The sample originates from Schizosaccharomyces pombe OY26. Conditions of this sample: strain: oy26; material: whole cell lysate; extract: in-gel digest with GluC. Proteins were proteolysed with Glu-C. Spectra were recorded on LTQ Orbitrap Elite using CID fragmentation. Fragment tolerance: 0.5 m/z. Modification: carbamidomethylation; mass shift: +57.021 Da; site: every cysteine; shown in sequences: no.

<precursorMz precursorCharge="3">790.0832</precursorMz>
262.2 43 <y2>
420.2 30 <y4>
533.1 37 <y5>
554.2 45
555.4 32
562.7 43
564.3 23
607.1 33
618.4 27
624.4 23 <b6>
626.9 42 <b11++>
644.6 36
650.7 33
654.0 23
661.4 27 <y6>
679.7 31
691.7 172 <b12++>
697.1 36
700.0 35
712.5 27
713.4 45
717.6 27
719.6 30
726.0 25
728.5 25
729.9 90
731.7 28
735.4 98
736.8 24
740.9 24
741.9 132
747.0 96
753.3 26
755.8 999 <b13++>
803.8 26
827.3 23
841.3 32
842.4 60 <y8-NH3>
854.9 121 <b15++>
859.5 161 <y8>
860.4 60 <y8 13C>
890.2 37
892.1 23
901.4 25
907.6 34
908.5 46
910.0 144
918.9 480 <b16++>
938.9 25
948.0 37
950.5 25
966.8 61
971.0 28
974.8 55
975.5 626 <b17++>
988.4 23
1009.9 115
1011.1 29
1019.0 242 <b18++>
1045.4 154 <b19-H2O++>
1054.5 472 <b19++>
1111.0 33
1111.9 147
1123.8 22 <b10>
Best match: KLAVLVRDLDEEQPTQLSANE 0.99
Calculated mass: 2367.2282 Da
Mass error: -0.2 ppm
Matched intensity: 65%
Bonds covered: 10 of 20
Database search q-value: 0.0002
Source protein: DNA-directed RNA polymerase II subunit RPB3 (rpb3, P37382)
Protein's organism: Schizosaccharomyces pombe
Order taken from the database: K1-V6, R7-D10, P14-T15, N20-E21